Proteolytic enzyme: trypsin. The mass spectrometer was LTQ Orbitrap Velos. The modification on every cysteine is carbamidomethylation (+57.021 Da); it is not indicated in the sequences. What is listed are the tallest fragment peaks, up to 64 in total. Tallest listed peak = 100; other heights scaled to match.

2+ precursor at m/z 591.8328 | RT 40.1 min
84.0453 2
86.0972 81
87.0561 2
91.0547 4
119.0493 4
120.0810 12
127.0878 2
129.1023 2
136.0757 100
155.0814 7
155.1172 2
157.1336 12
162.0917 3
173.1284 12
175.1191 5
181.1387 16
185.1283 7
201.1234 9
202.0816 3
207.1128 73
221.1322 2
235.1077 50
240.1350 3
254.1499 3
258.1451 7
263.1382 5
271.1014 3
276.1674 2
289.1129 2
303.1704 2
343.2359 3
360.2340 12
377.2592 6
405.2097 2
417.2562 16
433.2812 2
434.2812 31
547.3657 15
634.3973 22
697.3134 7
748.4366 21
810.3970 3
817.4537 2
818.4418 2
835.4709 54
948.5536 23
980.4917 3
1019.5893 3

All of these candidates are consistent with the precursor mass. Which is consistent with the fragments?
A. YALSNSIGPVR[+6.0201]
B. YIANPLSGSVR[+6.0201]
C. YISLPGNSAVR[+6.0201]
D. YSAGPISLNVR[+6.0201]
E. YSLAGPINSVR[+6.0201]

Option A, YALSNSIGPVR[+6.0201].

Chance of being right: 99%
Peak assignments: imm(L/I) = 86.10, imm(N) = 87.06, internal GP-CO = 127.09, imm(Y) = 136.08, internal GP = 155.08, internal AL-CO = 157.13, internal LS-CO = 173.13, y1 = 181.14, internal AL = 185.13, internal LS = 201.12, internal SN = 202.08, a2 = 207.11, b2 = 235.11, internal SIG-H2O = 240.14, internal GPV = 254.15, internal SIG = 258.15, internal SNS-H2O = 271.10, internal SNS = 289.11, y3-NH3 = 360.23, y3 = 377.26, y4-NH3 = 417.26, y4 = 434.28, y5 = 547.37, y6 = 634.40, y7 = 748.44, y8-H2O = 817.45, y8-NH3 = 818.44, y8 = 835.47, y9 = 948.55, y10 = 1019.59